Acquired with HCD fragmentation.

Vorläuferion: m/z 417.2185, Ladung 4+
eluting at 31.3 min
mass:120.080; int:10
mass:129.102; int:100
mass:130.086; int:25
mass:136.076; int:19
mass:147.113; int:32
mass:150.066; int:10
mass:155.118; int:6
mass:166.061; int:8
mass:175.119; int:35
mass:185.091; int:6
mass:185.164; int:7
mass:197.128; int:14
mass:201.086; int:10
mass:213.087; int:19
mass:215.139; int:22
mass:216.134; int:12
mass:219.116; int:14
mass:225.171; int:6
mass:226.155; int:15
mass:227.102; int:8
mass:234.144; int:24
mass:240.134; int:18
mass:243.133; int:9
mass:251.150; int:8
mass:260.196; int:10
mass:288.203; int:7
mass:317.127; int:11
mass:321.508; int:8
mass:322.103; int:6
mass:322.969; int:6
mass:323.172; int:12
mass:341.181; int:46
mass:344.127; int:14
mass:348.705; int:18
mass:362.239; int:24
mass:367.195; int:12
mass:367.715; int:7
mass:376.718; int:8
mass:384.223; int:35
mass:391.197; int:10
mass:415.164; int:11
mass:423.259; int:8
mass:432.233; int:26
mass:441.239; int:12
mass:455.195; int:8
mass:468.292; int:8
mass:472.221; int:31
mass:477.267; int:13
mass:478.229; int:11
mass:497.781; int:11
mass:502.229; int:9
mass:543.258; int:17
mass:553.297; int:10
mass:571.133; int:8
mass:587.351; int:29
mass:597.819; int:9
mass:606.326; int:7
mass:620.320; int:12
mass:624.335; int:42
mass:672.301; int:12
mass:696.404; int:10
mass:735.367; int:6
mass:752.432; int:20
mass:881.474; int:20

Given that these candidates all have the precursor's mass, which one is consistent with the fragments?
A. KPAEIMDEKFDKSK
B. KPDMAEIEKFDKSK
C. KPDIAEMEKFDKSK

Choose B, KPDMAEIEKFDKSK. Compare the matched b and y ions: 10 for A, 16 for B and 11 for C.

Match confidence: very strong, 99%
Annotation: 129.102 y1-H2O; 341.181 b3; 624.335 y5; 147.113 y1; 472.221 b4; 432.233 y7-H2O 2+; 130.086 y1-NH3; 234.144 y2; 362.239 y3; 215.139 EI-CO internal; 752.432 y6; 881.474 y7; 213.087 PD internal; 543.258 b5; 226.155 b2; 344.127 PDM internal; 477.267 y4; 216.134 y2-H2O; 323.172 b3-H2O; 441.239 y7 2+; 672.301 b6; 478.229 FDKS internal; 415.164 PDMA internal; 497.781 y8 2+; 391.197 KFD internal; 201.086 AE internal; 120.080 F immonium; 553.297 y9-H2O 2+; 243.133 EI internal; 597.819 y10 2+; 376.718 y6 2+; 455.195 b4-NH3; 606.326 y5-H2O; 367.715 y6-H2O 2+; 185.091 PD-CO internal